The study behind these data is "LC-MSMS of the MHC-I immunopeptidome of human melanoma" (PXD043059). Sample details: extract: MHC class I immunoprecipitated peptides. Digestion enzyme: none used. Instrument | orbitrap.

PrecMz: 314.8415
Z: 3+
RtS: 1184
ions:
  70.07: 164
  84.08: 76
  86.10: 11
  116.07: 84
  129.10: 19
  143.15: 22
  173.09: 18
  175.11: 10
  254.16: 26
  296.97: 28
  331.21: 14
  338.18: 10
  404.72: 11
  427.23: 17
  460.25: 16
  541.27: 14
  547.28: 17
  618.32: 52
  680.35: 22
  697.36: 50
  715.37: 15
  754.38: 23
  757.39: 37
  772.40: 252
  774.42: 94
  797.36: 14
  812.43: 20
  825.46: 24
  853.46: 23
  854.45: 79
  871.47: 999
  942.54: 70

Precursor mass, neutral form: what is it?
941.503 Da, obtained as 3 × (m/z − 1.00728).

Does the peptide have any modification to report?
Nope.

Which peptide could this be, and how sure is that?
APRASERGV (99%)

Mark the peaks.
70.07 [imm(P)], 175.11 [y2], 254.16 [internal-PR], 331.21 [y3], 427.23 [y8-H2O++], 460.25 [y4], 541.27 [internal-PRASE], 547.28 [y5], 618.32 [y6], 757.39 [y7-NH3], 774.42 [y7], 853.46 [y8-H2O], 854.45 [y8-NH3], 871.47 [y8]

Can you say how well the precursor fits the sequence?
Using the theoretical m/z of 314.8420, one obtains an error of -1.7 ppm.

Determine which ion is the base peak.
mz=871.47; ion=y8; description=the last 8 residues (PRASERGV), charge 1+

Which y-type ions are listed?
y2, y3, y4, y5, y6, y7 and y8.

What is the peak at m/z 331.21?
The peak at m/z 331.21 comes from y3, that is, the last 3 residues (RGV), charge 1+.